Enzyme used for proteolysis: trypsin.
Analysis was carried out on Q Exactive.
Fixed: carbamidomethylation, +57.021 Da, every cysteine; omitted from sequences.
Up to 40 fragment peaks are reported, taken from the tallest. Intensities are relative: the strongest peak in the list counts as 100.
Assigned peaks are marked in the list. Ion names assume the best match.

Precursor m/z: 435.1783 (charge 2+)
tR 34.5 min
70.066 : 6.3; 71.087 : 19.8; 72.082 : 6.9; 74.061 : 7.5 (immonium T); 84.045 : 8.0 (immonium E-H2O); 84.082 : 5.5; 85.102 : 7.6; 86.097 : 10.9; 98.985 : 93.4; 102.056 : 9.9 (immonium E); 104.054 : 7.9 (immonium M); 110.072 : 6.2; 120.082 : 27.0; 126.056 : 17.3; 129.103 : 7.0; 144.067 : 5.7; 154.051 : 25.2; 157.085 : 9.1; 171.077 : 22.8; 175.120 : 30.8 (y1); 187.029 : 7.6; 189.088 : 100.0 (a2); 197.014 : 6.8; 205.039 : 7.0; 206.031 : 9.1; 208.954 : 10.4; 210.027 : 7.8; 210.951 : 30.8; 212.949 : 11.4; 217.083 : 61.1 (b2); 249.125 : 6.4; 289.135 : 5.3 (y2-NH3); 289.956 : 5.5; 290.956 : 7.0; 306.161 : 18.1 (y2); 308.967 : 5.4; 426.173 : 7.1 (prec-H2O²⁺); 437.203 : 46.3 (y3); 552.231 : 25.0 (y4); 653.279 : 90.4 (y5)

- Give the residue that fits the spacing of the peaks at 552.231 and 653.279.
  Gap of 101.048 observed, consistent with residue mass 101.048 for threonine (T).

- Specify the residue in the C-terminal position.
  R = arginine.

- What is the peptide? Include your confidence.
  SETDMMR - confident

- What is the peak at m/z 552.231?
  m/z: 552.231 | Ion: y4 | Description: the last 4 residues (DMMR), charge 1+

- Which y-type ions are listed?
  y1, y2, y3, y4 and y5.

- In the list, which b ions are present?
  b2.

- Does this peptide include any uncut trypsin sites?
  No missed cleavages.